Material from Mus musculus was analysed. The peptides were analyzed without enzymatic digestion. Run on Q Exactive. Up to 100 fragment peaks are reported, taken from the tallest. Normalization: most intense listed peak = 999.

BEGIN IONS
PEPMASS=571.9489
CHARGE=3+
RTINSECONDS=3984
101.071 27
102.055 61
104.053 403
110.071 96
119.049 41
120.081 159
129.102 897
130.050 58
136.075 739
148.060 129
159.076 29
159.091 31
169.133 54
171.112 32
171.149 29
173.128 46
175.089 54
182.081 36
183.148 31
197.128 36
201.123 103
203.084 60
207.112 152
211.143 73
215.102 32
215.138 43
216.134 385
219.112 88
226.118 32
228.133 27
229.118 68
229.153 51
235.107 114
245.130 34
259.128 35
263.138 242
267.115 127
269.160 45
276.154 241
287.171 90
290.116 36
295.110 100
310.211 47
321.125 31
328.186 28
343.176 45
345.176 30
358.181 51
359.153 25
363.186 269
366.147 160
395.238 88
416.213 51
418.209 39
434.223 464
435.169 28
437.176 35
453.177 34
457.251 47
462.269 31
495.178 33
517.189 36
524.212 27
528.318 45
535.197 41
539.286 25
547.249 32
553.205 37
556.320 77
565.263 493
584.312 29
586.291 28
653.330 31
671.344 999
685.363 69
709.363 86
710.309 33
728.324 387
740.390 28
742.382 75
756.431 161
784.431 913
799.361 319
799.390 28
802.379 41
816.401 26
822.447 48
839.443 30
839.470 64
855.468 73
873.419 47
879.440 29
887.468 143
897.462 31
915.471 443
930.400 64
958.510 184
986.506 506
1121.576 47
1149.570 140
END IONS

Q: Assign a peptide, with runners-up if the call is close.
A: SNRVVDLMAYMASKE, probability 99%

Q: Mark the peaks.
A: y1 148.06, y2 276.15, y3 363.19, y4 434.22, y5 565.26, y6 728.32, y7 799.36, y8 930.40, b3 358.18, b4 457.25, b5 556.32, b6 671.34, b7 784.43, b8 915.47, b9 986.51, b10 1149.57, y1-H2O 130.05, y2-NH3 259.13, y3-H2O 345.18, y4-H2O 416.21, y5-H2O 547.25, y6-H2O 710.31, b5-NH3 539.29, b6-H2O 653.33, b8-H2O 897.46, a7 756.43, a8 887.47, a9 958.51, a10 1121.58, AS internal 159.08, MA-CO internal 175.09, DL-CO internal 201.12, MA internal 203.08, AY-CO internal 207.11, VD internal 215.10, SK internal 216.13, DL internal 229.12, AY internal 235.11, LM internal 245.13, YM-CO internal 267.12, ASK-H2O internal 269.16, ASK internal 287.17, MAS internal 290.12, YM internal 295.11, VDL internal 328.19, MAY internal 366.15, MASK internal 418.21, YMAS internal 453.18, Imm-E 102.06, Imm-M 104.05, Imm-Y 136.08

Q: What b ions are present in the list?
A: b3, b4, b5, b6, b7, b8, b9 and b10.

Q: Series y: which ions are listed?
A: y1, y2, y3, y4, y5, y6, y7 and y8.

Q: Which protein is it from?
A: Glyceraldehyde-3-phosphate dehydrogenase (Gapdh, P16858), residues 319 to 333 (not unique: other genes encoding it, 3).

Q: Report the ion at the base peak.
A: Assignment for m/z 671.344: b6, i.e. the first 6 residues (SNRVVD), charge 1+.